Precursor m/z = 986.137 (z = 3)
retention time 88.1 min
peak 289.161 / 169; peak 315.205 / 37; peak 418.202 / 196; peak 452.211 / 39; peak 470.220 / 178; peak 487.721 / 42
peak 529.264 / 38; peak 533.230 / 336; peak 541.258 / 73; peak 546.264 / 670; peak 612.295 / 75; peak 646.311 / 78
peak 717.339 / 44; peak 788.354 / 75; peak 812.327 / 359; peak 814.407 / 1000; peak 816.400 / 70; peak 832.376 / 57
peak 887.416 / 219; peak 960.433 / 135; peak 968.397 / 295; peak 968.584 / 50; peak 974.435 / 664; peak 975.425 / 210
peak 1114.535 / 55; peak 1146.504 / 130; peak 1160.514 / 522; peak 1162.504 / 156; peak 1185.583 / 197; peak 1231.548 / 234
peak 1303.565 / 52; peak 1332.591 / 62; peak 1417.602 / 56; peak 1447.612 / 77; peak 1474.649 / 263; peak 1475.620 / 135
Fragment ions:
y2	289.161
y3	418.202
y4	533.230
y5	646.311
y6	717.339
y7	814.407
y8	974.435
y8(2+)	487.721
y9	1160.514
y10	1231.548
y12	1417.602
y13	1474.649
b5	529.264
b7	788.354
b8	887.416
b10	1114.535
b11	1185.583
internal PTVGD	470.220
internal PTVGDA	541.258
Match: ALESQC[+57.0215]VVVQAPTVGDAAWC[+57.0215]PAIDENR
Confidence in the match: 99%
Modified residues: carbamidomethylation on C6 and carbamidomethylation on C20; Elemental formula: C125H198N36O43S2; Calculated monoisotopic mass: 2955.3855 Da; Bond coverage: 16 of 26; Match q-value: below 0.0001; From protein: Nitrilase/cyanide hydratase and apolipoprotein N-acyltransferase (Pden_2130, A1B3X8); Taxon: Paracoccus denitrificans; Measured neutral mass: 2955.389 Da

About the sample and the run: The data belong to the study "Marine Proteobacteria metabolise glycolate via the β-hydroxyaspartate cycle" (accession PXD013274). The sample was taken from Paracoccus denitrificans PD1222. The study asks how marine Proteobacteria assimilate glyoxylate derived from glycolate, and proposes the β-hydroxyaspartate cycle. The proteome of Paracoccus denitrificans grown on glycolate was compared with growth on succinate, with four replicate cultures per carbon source. Sample details: strain: PD1222; material: cells; time: mid-exponential phase; extract: SDS lysate, tryptic peptides (SP3). Protease: trypsin. Measurements were performed with Q Exactive as the instrument.